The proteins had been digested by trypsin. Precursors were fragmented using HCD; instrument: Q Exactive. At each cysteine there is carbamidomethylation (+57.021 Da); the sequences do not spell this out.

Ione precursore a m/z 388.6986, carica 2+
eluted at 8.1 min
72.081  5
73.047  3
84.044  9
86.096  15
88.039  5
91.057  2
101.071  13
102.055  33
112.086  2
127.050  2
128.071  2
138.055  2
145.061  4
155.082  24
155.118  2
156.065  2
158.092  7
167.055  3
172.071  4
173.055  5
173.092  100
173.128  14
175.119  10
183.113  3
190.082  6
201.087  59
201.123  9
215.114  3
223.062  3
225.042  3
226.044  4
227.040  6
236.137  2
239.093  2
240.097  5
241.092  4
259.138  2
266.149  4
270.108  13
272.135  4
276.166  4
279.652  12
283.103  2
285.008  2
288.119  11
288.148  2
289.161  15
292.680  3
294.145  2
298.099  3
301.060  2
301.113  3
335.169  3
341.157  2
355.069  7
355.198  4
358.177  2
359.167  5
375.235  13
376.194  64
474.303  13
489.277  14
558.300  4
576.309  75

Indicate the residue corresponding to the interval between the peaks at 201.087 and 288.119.
Taking the difference yields 87.032, in agreement with serine (S), residue mass 87.032.

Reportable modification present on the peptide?
Negative.

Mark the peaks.
- y1 +R, 175.119
- y3 +GG, 289.161
- y4 +S, 376.194
- y5 +L, 489.277
- y6 +S, 576.309
- b2 +AE, 201.087
- b3 +S, 288.119
- y1-NH3, 158.092
- y2-NH3, 215.114
- y3-NH3, 272.135
- y4-NH3, 359.167
- y5-H2O(2+), 236.137
- y6-H2O, 558.300
- y6-H2O(2+), 279.652
- b3-H2O, 270.108
- a2, 173.092
- int SG-H2O, 127.050
- int SG, 145.061
- int SL-CO, 173.128
- int SL-H2O, 183.113
- int SL, 201.123
- Imm-E-H2O, 84.044
- Imm-L/I, 86.096
- Imm-E, 102.055
- Imm-R-NH3, 112.086

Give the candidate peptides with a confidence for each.
AESLSGGR
Confidence: 0.99

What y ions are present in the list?
y1, y3, y4, y5 and y6.

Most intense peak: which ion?
m/z 173.092, ion a2, the first 2 residues (AE), charge 1+, minus CO.

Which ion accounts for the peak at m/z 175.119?
m/z 175.119 represents y1, namely the last residue (R), charge 1+.

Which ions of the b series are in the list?
b2 and b3.